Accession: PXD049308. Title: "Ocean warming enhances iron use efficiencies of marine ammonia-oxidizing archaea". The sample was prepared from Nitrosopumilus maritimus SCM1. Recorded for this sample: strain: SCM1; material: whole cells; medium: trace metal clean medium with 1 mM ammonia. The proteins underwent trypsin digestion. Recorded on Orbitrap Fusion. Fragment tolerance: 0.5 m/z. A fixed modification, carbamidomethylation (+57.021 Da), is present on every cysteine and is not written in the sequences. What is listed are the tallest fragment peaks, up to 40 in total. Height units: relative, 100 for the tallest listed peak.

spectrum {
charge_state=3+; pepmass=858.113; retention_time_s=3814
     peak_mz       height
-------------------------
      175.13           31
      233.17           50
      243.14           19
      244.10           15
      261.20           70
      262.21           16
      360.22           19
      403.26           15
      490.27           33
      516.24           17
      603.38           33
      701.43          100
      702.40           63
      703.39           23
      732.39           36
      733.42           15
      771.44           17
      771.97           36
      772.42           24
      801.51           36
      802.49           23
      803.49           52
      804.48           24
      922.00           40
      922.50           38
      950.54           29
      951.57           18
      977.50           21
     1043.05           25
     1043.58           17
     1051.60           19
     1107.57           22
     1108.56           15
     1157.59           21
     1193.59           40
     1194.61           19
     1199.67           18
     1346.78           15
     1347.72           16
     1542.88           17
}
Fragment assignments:
ion	m/z
y1	175.13
a2	233.17
b2-H2O	243.14
b2	261.20
b3	360.22
y3	403.26
y4	516.24
b5	603.38
y6	702.40
y6 M+1	703.39
y13 2+ or b7-NH3	771.44
y7	801.51
y7 M+1	802.49
y9	1051.60
b21 2+	1199.67
Proposed peptide: LFVENQGNEPVFFHIVGEILDR (confidence 90%)
Mods: none; Theoretical neutral mass: 2571.3122 Da; Cleavages seen: 9 of 21